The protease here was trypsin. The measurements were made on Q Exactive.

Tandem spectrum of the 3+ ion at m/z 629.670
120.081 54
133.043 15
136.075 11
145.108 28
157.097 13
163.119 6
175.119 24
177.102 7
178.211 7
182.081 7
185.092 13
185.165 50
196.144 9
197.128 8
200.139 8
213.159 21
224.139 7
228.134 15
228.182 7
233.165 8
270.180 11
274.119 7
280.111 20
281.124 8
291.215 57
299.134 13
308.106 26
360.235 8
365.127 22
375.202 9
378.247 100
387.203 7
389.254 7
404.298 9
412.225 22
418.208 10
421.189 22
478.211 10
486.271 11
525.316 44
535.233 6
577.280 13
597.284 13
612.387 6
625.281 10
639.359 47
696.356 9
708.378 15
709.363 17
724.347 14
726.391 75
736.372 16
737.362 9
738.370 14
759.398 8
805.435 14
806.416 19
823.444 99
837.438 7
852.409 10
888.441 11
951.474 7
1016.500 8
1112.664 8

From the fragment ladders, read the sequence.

The precursor sits at m/z 629.670 with charge 3+, so the neutral mass is 1885.988 Da.

y series, C-terminal end first, starting from the mass of water plus a proton (19.018):
y1 291.215: +272.197 = K(+144.10)
y2 378.247: +87.032 = S
y3 525.316: +147.069 = F
y4 639.359: +114.043 = N
y5 726.391: +87.032 = S
y6 823.444: +97.053 = P
Final y -> MH+: 1063.55 = a stretch of undetermined residues

b fragments, read from the N-terminus, starting with one proton (1.007):
b2 213.159: +212.152 = possibly L/I + V (order not shown)
b3 270.180: +57.021 = G
b5 577.280: +307.100 = possibly C(+57.02) + F (order not shown)
b6 724.347: +147.067 = F
b7 837.438: +113.091 = L/I
b8 951.474: +114.036 = N

Given the precursor mass, the b ion at 951.474 and the y ion at 823.444 break bonds that are 113.08 apart: L/I

Result: <gap 212.152>G<gap 307.100>FLNLPSNFSK(itraq4), incomplete where a mass is shown. L = Leu or Ile.

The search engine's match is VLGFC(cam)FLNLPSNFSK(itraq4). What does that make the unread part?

212.152: VL, 212.152 by calculation
307.100: FC(cam), 307.099 by calculation
Peptide mass: 1885.988 Da (calculated).

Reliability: firm
Identified fragments:
120.08	imm F
133.04	imm C(cam)
145.11	whole tag
157.10	int PS-CO
185.09	int PS
185.17	a2
200.14	int LN-CO
213.16	b2
228.13	int LN
270.18	b3
280.11	int FC(cam)-CO
281.12	int PSN-H2O
291.22	y1
299.13	int PSN
308.11	int FC(cam)
360.24	y2-H2O
365.13	int GFC(cam)
375.20	int FLN
378.25	y2
412.23	y6 2+
421.19	int C(cam)FL
478.21	int LGFC(cam)
525.32	y3
535.23	int C(cam)FLN
577.28	b5
639.36	y4
696.36	a6
708.38	y5-H2O
709.36	y5-NH3
724.35	b6
726.39	y5
805.44	y6-H2O
806.42	y6-NH3
823.44	y6
837.44	b7
951.47	b8